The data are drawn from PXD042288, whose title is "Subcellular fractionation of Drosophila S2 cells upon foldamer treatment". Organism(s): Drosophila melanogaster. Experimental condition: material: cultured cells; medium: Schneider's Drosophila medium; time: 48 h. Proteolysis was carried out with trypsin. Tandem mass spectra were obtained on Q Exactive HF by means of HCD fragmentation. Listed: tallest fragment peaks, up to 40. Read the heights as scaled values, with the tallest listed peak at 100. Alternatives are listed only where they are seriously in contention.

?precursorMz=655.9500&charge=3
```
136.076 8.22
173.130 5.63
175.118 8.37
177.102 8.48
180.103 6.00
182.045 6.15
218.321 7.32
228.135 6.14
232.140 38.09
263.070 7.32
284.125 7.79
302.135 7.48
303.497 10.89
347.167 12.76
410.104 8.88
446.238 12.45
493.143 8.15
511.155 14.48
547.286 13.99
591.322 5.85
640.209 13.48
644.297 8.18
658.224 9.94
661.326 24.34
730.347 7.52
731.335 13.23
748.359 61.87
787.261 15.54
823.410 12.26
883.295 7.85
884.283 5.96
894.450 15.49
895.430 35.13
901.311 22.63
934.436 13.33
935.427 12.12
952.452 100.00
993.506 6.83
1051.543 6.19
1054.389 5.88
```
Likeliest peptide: DM[Oxidation]M[Oxidation]TFENIGFSNTVDGR
How sure: 99%
PTMs: oxidation on M2 and oxidation on M3
Formula: C81H124N22O31S2
Calculated monoisotopic mass: 1964.8244 Da
Explained intensity: 81%
Bonds covered: 15 of 16
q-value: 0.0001
Taxon: Drosophila melanogaster
Precursor neutral mass: 1964.828 Da
Residues the ladder does not order: D1-M2
Ions assigned:
- 175.118: y(1)
- 228.135: int NI
- 232.140: y(2)
- 263.070: b(2)
- 347.167: y(3)
- 410.104: b(3)
- 446.238: y(4)
- 493.143: b(4)-H2O
- 511.155: b(4)
- 547.286: y(5)
- 640.209: b(5)-H2O
- 644.297: y(6)-NH3
- 658.224: b(5)
- 661.326: y(6)
- 730.347: y(7)-H2O
- 731.335: y(7)-NH3
- 748.359: y(7)
- 787.261: b(6)
- 883.295: b(7)-H2O
- 884.283: b(7)-NH3
- 895.430: y(8)
- 901.311: b(7)
- 934.436: y(9)-H2O
- 935.427: y(9)-NH3
- 952.452: y(9)
- 1054.389: b(9)-NH3